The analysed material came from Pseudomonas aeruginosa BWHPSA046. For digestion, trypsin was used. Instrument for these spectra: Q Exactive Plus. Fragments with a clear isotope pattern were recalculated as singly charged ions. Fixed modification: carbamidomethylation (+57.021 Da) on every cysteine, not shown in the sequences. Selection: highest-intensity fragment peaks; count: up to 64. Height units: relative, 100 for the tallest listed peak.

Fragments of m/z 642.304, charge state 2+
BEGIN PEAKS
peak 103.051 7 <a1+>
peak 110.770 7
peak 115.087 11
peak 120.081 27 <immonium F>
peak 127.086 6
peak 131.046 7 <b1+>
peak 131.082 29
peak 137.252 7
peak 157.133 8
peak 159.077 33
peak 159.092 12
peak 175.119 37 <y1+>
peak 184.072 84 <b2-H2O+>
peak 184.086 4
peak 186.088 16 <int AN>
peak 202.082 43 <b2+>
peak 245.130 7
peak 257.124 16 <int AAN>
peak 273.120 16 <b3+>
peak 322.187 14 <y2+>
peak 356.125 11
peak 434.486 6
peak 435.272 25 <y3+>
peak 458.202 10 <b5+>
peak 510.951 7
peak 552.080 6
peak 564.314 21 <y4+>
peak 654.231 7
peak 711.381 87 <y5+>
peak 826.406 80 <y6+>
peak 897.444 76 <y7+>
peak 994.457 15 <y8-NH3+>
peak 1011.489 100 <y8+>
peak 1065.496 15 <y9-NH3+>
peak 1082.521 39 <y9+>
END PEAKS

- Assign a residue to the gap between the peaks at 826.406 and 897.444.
  It works out to 71.038, which fits alanine (A) (residue mass 71.037).

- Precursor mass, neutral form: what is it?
  The calculation (m/z − 1.00728) × 2 returns 1282.593 Da.

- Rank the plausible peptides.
  - [+43.0058]-SAANADFELFR (prob. 0.90)

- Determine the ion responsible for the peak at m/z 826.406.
  The signal at m/z 826.406 is annotated y6+: the last 6 residues (DFELFR), charge 1+.